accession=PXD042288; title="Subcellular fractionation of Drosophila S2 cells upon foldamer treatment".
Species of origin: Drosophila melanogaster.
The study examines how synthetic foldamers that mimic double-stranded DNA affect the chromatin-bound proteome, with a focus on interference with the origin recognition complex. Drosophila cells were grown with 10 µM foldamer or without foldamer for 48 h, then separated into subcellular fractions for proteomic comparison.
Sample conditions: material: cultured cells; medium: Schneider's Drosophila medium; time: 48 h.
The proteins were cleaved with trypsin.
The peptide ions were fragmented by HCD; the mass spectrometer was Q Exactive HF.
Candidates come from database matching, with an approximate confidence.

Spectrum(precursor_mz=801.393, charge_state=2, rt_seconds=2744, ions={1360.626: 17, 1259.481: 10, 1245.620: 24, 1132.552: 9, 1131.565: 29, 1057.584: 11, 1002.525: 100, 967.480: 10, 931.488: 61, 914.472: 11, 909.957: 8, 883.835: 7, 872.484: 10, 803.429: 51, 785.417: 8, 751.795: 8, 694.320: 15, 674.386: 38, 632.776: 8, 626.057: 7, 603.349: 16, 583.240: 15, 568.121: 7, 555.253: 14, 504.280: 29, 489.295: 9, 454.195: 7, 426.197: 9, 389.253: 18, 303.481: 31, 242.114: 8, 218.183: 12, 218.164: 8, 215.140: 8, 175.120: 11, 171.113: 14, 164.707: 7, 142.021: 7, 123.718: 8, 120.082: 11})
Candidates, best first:
#1 LGADNEAQEAVDTLR (99%)
Mods: none
Elemental formula: C65H108N20O27
Calculated monoisotopic mass: 1600.7693 Da
Bonds covered: 11 of 14
Protein: Proteasome-associated protein ECM29 homolog (CG8858, Q9V677)
Location: 1341-1355
Taxon: Drosophila melanogaster
Measured neutral mass: 1600.771 Da
Peak assignments:
171.113 b(2)
175.120 y(1)
215.140 int(TL)
389.253 y(3)
454.195 b(5)-NH3
504.280 y(4)
583.240 b(6)-NH3
603.349 y(5)
674.386 y(6)
785.417 y(7)-H2O
803.429 y(7)
931.488 y(8)
1002.525 y(9)
1131.565 y(10)
1245.620 y(11)